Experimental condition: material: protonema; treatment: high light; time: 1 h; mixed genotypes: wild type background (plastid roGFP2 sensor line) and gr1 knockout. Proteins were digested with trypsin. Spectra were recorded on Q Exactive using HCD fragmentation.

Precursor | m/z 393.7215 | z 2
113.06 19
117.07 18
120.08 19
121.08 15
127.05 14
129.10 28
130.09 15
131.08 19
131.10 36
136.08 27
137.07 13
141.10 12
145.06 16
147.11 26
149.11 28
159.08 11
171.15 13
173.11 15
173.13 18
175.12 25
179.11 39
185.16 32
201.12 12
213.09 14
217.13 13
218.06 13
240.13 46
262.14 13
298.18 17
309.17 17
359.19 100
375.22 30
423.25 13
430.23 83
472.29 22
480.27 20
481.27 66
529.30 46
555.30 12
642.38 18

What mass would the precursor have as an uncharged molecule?
785.428 Da, the result of (m/z minus 1.00728) times 2.

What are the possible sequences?
GSLVAPDK
Probability correct: 0.99

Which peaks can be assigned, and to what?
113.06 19 n/a
117.07 18 a2
120.08 19 n/a
121.08 15 n/a
127.05 14 b2-H2O
129.10 28 y1-H2O
130.09 15 y1-NH3
131.08 19 n/a
131.10 36 n/a
136.08 27 n/a
137.07 13 n/a
141.10 12 n/a
145.06 16 b2
147.11 26 y1
149.11 28 n/a
159.08 11 n/a
171.15 13 n/a
173.11 15 n/a
173.13 18 n/a
175.12 25 n/a
179.11 39 n/a
185.16 32 n/a
201.12 12 n/a
213.09 14 n/a
217.13 13 n/a
218.06 13 n/a
240.13 46 b3-H2O
262.14 13 y2
298.18 17 n/a
309.17 17 n/a
359.19 100 y3
375.22 30 n/a
423.25 13 n/a
430.23 83 y4
472.29 22 n/a
480.27 20 n/a
481.27 66 n/a
529.30 46 y5
555.30 12 n/a
642.38 18 y6

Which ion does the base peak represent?
The identity of the m/z 359.19 peak is y3: the last 3 residues (PDK), charge 1+.

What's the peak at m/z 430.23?
The signal at m/z 430.23 corresponds to y4, namely the last 4 residues (APDK), charge 1+.